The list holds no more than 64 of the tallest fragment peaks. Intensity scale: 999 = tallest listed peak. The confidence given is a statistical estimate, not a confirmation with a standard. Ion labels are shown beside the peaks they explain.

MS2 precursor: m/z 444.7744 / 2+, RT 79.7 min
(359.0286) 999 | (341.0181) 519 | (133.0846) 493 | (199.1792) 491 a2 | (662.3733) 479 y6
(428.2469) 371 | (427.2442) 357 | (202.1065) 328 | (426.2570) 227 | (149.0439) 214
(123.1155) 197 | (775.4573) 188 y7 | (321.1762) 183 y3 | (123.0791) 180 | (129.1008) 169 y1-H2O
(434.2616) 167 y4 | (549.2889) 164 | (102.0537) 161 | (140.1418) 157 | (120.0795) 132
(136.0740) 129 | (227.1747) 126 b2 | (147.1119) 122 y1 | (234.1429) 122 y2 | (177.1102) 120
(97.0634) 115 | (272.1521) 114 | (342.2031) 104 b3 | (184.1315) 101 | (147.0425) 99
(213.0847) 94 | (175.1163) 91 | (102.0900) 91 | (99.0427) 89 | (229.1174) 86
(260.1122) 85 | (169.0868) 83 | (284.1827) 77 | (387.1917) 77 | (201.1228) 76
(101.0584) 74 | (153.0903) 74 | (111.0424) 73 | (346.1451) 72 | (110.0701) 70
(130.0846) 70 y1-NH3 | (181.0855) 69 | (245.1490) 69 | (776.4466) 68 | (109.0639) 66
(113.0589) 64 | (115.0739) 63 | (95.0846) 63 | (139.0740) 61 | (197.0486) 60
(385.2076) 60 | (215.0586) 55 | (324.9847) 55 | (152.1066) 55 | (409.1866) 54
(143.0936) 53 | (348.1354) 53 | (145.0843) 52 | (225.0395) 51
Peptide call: LIDIISSK 99%
PTMs: none | Theoretical neutral mass: 887.5328 Da | Matched intensity: 23% | Cleavages seen: 7 of 7 | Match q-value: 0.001 | Source protein: Isoform 3 of Inhibitor of Bruton tyrosine kinase (IBTK, Q9P2D0-3) | Residues: 2-9 | Organism: Homo sapiens | Neutral mass: 887.534 Da | Stretches of unproven order: none

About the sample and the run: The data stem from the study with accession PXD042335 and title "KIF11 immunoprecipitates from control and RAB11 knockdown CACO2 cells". Origin (species): Homo sapiens. Recorded for this sample: strain: Caco2; material: cell lysate immunoprecipitate. Digestion enzyme: trypsin. Instrument: Q Exactive HF (fragmentation by HCD).